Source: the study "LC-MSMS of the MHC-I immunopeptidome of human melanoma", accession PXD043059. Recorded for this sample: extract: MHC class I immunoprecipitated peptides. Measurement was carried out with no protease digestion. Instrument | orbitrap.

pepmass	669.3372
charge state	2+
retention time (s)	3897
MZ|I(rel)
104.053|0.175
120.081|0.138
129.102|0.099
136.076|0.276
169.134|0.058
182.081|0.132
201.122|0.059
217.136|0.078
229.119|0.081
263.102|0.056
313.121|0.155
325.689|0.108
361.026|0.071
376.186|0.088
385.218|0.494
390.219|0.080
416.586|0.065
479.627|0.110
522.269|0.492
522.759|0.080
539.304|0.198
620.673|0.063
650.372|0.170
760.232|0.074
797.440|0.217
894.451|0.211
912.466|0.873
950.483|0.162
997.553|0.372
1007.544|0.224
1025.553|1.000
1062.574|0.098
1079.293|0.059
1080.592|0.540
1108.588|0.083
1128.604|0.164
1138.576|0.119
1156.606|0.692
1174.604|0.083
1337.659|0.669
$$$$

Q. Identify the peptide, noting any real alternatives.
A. RLDHKFDLMY
ID confidence: firm
Competing matches: none close

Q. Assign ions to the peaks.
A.
b8 1025.553
b7 912.466
precursor 1337.659
b3 385.218
a8 997.553
imm Y 136.076
b8-H2O 1007.544
b6 797.440
b7-H2O 894.451
imm M 104.053
b5 650.372
y2 313.121
imm F 120.081
y1 182.081
b9-H2O 1138.576
b5++ 325.689
internal FDL 376.186
internal LD 229.119
b6-H2O++ 390.219
internal LD-CO 201.122
internal FD 263.102

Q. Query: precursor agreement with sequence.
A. The calculated m/z equals 669.3372; accordingly, the error equals 0.0 ppm.